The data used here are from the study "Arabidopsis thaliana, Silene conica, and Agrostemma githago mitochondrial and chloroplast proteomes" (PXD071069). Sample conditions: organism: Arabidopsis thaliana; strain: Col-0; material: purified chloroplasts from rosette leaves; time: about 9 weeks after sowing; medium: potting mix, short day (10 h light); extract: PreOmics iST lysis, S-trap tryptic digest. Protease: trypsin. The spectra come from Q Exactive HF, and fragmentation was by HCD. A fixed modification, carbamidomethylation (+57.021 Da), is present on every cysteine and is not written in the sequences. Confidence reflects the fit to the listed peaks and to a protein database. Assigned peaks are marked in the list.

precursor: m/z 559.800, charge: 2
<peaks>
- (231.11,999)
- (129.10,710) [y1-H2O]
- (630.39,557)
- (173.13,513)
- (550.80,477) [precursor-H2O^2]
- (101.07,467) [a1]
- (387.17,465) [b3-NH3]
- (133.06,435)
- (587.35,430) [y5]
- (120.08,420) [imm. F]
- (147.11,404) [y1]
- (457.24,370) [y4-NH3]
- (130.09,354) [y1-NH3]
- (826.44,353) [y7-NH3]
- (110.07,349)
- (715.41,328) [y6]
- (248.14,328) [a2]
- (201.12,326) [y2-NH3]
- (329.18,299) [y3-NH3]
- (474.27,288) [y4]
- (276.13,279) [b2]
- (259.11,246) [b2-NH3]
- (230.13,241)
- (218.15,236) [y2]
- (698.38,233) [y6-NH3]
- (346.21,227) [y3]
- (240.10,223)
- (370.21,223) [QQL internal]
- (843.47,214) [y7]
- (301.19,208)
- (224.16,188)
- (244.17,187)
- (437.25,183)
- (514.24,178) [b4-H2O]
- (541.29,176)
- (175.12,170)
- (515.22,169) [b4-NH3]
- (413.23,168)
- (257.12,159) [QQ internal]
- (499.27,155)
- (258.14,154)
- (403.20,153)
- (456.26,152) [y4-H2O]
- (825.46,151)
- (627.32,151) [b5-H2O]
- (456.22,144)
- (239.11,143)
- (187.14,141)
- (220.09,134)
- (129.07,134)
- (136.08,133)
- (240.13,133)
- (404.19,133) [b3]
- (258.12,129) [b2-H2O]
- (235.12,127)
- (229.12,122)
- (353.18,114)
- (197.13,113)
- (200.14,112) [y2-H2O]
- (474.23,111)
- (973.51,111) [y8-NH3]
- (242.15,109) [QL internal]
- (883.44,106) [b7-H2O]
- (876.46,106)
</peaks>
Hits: {"QFQQLQQAK": 0.99}
Modifications: none
Molecular formula: C49H79N15O15
Theoretical neutral mass: 1117.5880 Da
Cleavages seen: 7 of 8
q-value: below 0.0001
Observed mass: 1117.585 Da